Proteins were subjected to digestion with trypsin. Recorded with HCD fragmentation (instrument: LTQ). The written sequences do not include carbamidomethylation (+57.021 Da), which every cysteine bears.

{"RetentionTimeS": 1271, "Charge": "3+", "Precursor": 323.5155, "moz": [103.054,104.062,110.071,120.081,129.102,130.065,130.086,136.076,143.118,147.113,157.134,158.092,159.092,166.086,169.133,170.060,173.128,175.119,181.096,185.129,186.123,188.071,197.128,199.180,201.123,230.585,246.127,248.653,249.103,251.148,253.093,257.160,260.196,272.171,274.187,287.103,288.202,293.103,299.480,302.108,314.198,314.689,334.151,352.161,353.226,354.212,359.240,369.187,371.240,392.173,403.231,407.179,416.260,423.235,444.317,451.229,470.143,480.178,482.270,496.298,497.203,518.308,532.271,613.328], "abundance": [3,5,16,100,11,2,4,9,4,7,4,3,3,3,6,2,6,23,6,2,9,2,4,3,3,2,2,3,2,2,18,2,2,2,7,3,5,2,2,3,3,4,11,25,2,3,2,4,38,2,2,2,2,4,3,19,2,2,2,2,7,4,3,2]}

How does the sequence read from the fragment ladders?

Charge 3+ and m/z 323.5155 put the neutral mass of the precursor at 967.525 Da.

Here is the y series, read from the C-terminus and starting from water plus a proton (19.018):
y1 175.119: +156.101 = R
y2 274.187: +99.068 = V
y3 371.240: +97.053 = P
y4 518.308: +147.068 = F
The whole peptide (MH+) lies 450.22 above the last y ion, matching a gap, left open

b ladder (N-terminus first), start = proton (1.007):
b2 253.093: +252.086 = a gap that fits D + H (order open)
b3 352.161: +99.068 = V
b4 451.229: +99.068 = V

Combined: <gap 252.086>VVFPVR. These steps give only the mass of each gap.

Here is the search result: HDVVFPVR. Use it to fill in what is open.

Gap 252.086 -> HD (252.086)
Calculated mass 967.524 Da; observed 967.525 Da.

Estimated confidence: firm
Matched peaks: 110.071: immonium H, 120.081: immonium F, 158.092: y1-NH3, 169.133: int(PV-CO), 175.119: y1, 186.123: y3++, 197.128: int(PV), 253.093: b2, 257.160: y2-NH3, 274.187: y2, 334.151: b3-H2O, 352.161: b3, 354.212: y3-NH3, 371.240: y3, 423.235: a4, 451.229: b4, 518.308: y4